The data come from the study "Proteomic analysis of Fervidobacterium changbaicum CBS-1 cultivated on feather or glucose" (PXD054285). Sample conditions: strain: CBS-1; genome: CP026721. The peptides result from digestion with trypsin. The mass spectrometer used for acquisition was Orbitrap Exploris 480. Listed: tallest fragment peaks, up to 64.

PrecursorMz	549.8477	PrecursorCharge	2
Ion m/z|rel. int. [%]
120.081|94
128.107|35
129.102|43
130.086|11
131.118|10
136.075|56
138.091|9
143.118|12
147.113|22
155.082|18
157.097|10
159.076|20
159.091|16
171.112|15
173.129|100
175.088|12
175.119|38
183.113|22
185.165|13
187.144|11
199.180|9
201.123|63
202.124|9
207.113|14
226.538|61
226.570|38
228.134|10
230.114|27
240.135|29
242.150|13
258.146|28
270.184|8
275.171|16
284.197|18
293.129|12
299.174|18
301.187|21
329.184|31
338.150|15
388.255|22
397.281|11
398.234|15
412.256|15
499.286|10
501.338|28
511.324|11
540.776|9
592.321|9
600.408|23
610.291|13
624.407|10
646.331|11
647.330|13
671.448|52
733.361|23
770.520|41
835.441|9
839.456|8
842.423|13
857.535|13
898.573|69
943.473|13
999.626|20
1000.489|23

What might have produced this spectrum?
1. VTGAVAVLLQK - very strong

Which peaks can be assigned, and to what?
y1 = 147.11, y2 = 275.17, y3 = 388.26, y4 = 501.34, y5 = 600.41, y6 = 671.45, y7 = 770.52, y9 = 898.57, y10 = 999.63, b2 = 201.12, b3 = 258.15, b4 = 329.18, b6 = 499.29, y1-H2O = 129.10, y1-NH3 = 130.09, b2-H2O = 183.11, b3-H2O = 240.14, a2 = 173.13, a4 = 301.19, internal-GAV = 228.13, internal-TGA = 230.11, internal-AVA = 242.15, internal-VAV = 270.18, internal-AVL = 284.20, internal-GAVA = 299.17, internal-AVLL = 397.28, b2 M+1 = 202.12

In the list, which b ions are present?
b2, b3, b4 and b6.